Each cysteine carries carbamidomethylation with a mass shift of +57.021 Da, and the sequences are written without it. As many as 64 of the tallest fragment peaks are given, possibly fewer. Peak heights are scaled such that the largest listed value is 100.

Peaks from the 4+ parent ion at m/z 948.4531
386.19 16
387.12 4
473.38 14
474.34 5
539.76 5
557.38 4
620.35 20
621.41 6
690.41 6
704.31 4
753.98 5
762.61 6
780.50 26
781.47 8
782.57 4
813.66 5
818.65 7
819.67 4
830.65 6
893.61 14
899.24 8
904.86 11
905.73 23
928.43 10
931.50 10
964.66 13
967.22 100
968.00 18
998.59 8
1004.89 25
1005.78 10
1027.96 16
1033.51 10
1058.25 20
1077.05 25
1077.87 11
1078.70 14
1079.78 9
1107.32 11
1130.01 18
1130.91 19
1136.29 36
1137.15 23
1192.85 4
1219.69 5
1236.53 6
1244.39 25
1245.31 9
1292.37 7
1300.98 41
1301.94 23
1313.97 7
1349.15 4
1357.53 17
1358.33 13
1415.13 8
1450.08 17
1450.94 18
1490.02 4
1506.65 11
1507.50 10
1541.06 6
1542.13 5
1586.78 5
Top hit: unidentified
Precursor neutral mass: 3789.783 Da

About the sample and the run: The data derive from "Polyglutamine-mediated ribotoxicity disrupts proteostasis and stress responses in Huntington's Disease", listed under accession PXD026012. Organisms in this study: Homo sapiens and Mus musculus. Cleaved with trypsin. Fragment m/z values are accurate only to about 0.5.